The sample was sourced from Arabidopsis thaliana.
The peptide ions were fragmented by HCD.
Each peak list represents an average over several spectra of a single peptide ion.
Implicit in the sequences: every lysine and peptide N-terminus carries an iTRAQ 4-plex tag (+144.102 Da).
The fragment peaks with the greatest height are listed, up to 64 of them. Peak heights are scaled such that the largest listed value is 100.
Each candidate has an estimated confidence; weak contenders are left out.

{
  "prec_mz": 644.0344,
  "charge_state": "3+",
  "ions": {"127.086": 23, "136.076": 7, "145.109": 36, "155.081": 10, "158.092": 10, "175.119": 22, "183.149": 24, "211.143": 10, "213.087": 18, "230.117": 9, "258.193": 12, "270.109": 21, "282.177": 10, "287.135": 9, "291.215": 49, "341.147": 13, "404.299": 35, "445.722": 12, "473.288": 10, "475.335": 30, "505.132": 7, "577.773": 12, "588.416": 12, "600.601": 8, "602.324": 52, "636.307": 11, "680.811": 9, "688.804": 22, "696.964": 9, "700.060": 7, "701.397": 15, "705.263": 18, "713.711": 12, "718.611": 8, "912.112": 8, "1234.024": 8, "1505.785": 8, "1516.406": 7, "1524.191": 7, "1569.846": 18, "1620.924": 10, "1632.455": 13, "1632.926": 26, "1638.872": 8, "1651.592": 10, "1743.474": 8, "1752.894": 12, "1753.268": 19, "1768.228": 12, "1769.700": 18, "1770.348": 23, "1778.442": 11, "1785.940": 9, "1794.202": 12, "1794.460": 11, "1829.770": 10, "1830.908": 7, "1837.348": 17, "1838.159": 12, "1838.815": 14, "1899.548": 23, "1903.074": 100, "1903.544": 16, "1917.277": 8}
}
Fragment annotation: 291.215 is y1 +K; 404.299 is y2 +L; 475.335 is y3 +A; 588.416 is y4 +I; 258.193 is b1 +L; 473.288 is b4 +ASG; 602.324 is b5 +E; 701.397 is b6 +V; 270.109 is int(GPD); 282.177 is int(PIA); 341.147 is int(PDQ); 145.109 is whole tag
Peptide candidates:
- LASGEVFGPDQPIALK (secure)
Formula: C83[13C]6H144N20[15N]2O25 | Share of listed intensity explained: 29% | Organism: Arabidopsis thaliana | Order not fixed by the main ion series: A2-G4, F7-P12